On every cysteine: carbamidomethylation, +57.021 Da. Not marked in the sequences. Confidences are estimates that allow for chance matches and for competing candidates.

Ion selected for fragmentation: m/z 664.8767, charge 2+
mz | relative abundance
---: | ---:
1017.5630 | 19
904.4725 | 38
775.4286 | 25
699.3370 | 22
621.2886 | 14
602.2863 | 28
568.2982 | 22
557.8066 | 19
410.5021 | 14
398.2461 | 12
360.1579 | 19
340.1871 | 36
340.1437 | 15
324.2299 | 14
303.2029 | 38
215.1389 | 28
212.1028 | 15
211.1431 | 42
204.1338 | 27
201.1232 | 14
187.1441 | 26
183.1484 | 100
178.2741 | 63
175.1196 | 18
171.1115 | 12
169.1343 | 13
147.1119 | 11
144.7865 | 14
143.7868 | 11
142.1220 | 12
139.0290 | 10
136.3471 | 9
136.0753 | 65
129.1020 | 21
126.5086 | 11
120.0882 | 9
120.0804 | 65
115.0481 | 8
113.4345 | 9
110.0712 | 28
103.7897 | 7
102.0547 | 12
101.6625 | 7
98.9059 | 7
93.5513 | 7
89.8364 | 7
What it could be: {"ITPIEIDMIVGK": "confident"}
Modified residues: none
Calculated mass: 1327.7421 Da
Precursor error: -2.5 ppm
Intensity explained: 36%
Bonds covered: 7 of 11
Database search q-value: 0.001
Taxon: Homo sapiens
Specificity: one end was not made by the enzyme
Residues whose order the peaks leave open: I1-T2, I6-I9
Explained peaks:
immonium E	102.0547
y1-H2O	129.1020
y1	147.1119
a2	187.1441
y2	204.1338
b2	215.1389
y3	303.2029
internal PIE	340.1871
internal IDM	360.1579
y10^2+	557.8066
internal PIEID	568.2982
internal PIEIDM	699.3370
y7	775.4286
y8	904.4725
y9	1017.5630

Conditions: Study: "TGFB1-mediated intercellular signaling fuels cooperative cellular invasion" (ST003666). The sample is from Homo sapiens. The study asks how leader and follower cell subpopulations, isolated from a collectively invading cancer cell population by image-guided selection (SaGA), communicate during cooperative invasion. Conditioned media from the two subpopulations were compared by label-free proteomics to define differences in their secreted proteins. Conditions of this sample: material: conditioned medium; strain: follower subpopulation. Enzyme used for proteolysis: trypsin. Measured on Thermo Orbitrap Fusion Lumos Tribrid (HCD).